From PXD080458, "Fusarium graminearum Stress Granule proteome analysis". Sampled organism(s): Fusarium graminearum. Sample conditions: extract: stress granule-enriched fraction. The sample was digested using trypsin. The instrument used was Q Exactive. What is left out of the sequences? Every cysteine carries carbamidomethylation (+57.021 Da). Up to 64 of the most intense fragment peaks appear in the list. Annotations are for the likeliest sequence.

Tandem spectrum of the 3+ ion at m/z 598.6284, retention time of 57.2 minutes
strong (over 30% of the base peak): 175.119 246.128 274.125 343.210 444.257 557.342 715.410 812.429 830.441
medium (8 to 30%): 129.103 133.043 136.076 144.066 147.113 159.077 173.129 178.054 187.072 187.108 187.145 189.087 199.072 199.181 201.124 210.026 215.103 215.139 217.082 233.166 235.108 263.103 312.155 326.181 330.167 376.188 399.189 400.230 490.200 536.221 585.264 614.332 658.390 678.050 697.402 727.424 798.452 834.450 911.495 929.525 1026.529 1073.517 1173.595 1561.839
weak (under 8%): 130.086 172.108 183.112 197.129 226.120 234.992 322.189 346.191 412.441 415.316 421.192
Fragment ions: {"133.04": "Imm-C(cam)", "159.08": "int(GT)", "172.11": "y3++", "175.12": "y1", "187.11": "int(DV-CO)", "187.15": "int(TI-CO)", "189.09": "a2", "197.13": "int(TI-H2O)", "199.07": "b2-H2O", "215.10": "int(DV)", "215.14": "int(TI)", "217.08": "b2", "235.11": "int(FD-CO)", "246.13": "int(IC-CO)", "263.10": "int(FD)", "274.13": "int(IC)", "312.16": "b3-H2O", "326.18": "y3-NH3", "330.17": "b3", "343.21": "y3", "376.19": "int(LFD)", "421.19": "int(CLF)", "444.26": "y4", "490.20": "b4", "536.22": "int(CLFD)", "557.34": "y5", "658.39": "y6", "697.40": "y7-H2O", "715.41": "y7", "812.43": "y8-H2O", "830.44": "y8", "911.50": "y9-H2O", "1026.53": "y10-H2O", "1173.60": "y11-H2O"}
Peptide matches: {"DTICLFDVDGTLTPAR": "99%"}
Mods: only the fixed ones | Elemental formula: C77H124N20O27S | Intensity explained: 73% | Cleavages seen: 10 of 15 | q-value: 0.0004